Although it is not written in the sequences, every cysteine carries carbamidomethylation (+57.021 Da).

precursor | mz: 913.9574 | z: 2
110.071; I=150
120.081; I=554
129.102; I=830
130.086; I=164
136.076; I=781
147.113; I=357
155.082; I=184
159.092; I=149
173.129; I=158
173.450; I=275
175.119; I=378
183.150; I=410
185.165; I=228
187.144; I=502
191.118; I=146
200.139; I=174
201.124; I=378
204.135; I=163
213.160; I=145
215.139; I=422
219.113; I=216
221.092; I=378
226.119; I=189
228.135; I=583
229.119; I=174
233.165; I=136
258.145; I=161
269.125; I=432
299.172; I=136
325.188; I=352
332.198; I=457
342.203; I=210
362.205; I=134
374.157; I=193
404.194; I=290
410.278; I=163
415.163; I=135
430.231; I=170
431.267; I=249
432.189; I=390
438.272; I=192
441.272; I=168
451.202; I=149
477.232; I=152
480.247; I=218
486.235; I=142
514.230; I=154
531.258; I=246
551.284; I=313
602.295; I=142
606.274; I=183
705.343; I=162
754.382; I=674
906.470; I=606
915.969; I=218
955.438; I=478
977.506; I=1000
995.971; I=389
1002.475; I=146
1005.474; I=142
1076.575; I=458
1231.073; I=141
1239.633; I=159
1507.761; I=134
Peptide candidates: {"YGVPGNYVAGANIAGFEK": "99%"}
Modified residues: none
Chemical formula: C84H123N21O25
Mass error: +0.2 ppm
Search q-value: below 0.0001
Neutral mass: 1825.900 Da
Order taken from the database: Y1-G2, P4-N6, G10-I13, G15-E17
What each peak is: y10 (977.51) | y1-H2O (129.10) | imm(Y) (136.08) | y15++ (754.38) | y9 (906.47) | imm(F) (120.08) | y11 (1076.58) | internal PGN (269.13) | internal PGNY (432.19) | b2 (221.09) | y1 (147.11) | y5 (551.28) | internal PGNYV (531.26) | y4 (480.25) | y1-NH3 (130.09) | y2-H2O (258.15) | y12 (1239.63) | internal PGNYVA (602.30) | internal ANI (299.17) | y15 (1507.76)
Likely interfering peptide: LNPIPAEDEQNEDDTVSYVEDASGK, charge 3, m/z 912.41; its peaks: y2 (204.14) | b2 (228.14) | b3 (325.19) | y4 (362.21) | b4 (438.27) | y5 (477.23) | y6 (606.27) | y7 (705.34) | y9 (955.44)

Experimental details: Recorded for this sample: organism: mouse cecal microbiota; treatment: 100% U-13C glucose labelling; medium: deoxygenated M9 medium with 0.3 g/L sodium thioglycolate; setting: anaerobic incubation. Digestion was done with trypsin. Instrument and fragmentation method: Orbitrap Fusion Lumos, HCD.